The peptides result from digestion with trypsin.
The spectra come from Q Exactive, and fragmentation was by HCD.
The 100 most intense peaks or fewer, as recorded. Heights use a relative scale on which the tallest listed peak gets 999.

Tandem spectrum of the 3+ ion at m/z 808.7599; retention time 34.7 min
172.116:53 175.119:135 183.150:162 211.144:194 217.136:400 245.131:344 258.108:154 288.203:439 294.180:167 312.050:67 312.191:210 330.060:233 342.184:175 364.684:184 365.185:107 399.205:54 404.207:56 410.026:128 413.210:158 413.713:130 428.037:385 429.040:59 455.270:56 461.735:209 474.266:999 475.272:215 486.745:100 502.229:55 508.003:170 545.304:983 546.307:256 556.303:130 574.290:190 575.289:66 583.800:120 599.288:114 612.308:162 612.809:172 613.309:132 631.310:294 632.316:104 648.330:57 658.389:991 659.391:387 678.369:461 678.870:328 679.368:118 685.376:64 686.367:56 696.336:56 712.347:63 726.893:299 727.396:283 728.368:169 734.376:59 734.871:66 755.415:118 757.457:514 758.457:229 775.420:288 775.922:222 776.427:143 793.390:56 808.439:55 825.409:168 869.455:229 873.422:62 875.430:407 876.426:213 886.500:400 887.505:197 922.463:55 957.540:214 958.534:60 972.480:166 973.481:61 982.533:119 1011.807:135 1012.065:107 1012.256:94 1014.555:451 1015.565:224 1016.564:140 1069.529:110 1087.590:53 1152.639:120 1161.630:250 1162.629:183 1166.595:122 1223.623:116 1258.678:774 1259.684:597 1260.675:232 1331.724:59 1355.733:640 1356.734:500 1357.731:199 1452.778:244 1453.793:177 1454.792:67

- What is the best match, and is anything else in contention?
  MLPITFDGPPPPFGAEVLAGELR
Certainty: 0.99

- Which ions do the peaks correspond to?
  474.266: y4+ | 658.389: y6+ | 545.304: y5+ | 1258.678: y12+ | 1355.733: y13+ | 1259.684: y12+ isotope | 757.457: y7+ | 1356.734: y13+ isotope | 678.369: y13++ | 1014.555: y10+ | 288.203: y2+ | 875.430: b8+ | 886.500: y8+ | 217.136: a2+ | 659.391: y6+ isotope | 245.131: b2+ | 678.870: y13++ isotope | 726.893: y14++ | 631.310: int. PITFDG | 775.420: y15++ | 727.396: y14++ isotope | 546.307: y5+ isotope | 1161.630: y11+ | 1452.778: y14+ | 758.457: y7+ isotope | 1015.565: y10+ isotope | 775.922: y15++ isotope | 475.272: y4+ isotope | 957.540: y9+ | 876.426: b8+ isotope | 312.191: int. PIT | 1357.731: y13+ 2nd isotope | 887.505: y8+ isotope | 211.144: int. LP | 574.290: int. PITFD | 1162.629: y11+ isotope | 1453.793: y14+ isotope | 342.184: b3+ | 294.180: int. PIT-H2O | 972.480: b9+ | 183.150: int. LP-CO | 258.108: int. GAE | 776.427: y15++ 2nd isotope | 1016.564: y10+ 2nd isotope | 175.119: y1+ | 1166.595: b11+ | 679.368: y13++ 2nd isotope | 1069.529: b10+ | 632.316: int. PITFDG isotope | 1454.792: y14+ 2nd isotope | 575.289: int. PITFD isotope | 685.376: b6-H2O+ | 973.481: b9+ isotope | 455.270: b4+ | 502.229: int. PFGAE | 399.205: int. PPFG

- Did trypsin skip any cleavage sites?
  No site was missed.